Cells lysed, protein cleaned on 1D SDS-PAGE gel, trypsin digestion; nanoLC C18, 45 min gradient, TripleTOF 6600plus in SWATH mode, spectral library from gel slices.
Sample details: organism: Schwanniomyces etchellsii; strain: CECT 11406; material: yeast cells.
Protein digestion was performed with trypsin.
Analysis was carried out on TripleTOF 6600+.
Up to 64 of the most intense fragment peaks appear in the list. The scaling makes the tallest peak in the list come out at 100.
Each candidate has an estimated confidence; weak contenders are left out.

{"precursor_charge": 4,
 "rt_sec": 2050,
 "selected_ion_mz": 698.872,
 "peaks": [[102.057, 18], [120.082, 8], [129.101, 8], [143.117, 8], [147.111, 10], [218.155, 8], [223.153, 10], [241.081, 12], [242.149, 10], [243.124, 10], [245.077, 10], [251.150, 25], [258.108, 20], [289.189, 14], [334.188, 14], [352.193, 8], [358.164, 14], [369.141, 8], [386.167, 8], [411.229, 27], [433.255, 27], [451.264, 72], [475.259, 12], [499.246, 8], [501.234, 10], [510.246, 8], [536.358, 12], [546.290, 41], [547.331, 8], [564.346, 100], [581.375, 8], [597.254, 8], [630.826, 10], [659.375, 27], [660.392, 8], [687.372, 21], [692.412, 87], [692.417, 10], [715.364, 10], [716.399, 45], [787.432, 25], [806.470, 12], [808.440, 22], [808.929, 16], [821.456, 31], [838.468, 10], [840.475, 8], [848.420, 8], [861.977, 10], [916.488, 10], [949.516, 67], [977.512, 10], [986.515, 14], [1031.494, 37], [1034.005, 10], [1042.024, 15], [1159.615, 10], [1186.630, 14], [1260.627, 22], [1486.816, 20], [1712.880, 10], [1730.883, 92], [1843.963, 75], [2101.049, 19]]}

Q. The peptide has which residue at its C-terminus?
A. Lysine, symbol K.

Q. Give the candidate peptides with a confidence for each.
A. {"HITVIQEQIDELLTKDEAGIEQAAK": "99%"}

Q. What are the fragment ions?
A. 147.111 y1, 289.189 y3, 546.290 y5, 659.375 y6, 716.399 y7, 787.432 y8, 916.488 y9, 1031.494 y10, 1159.615 y11, 1260.627 y12, 630.826 y12^2, 687.372 y13^2, 1486.816 y14, 808.440 y15^2, 1730.883 y16, 1843.963 y17, 986.515 y18^2, 2101.049 y19, 251.150 b2, 352.193 b3, 451.264 b4, 564.346 b5, 692.412 b6, 821.456 b7, 411.229 b7^2, 949.516 b8, 475.259 b8^2, 129.101 y1-18, 1712.880 y16-18, 977.512 y18-18^2, 1042.024 y19-18^2, 334.188 b3-18, 433.255 b4-18, 808.929 b14-17^2, 223.153 a2, 536.358 a5, 242.149 internal IQ, 245.077 internal DE, 258.108 internal QE, 358.164 internal IDE, 386.167 internal QEQ, 102.057 E immonium

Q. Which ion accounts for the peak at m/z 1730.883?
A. mz=1730.883; ion=y16; description=the last 16 residues (DELLTKDEAGIEQAAK), charge 1+

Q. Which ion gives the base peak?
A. Assignment for m/z 564.346: b5, i.e. the first 5 residues (HITVI), charge 1+.

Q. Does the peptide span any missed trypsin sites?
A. The sequence shows 1: after K15.

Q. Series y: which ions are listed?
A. y1, y3, y5, y6, y7, y8, y9, y10, y11, y12, y13, y14, y15, y16, y17, y18 and y19.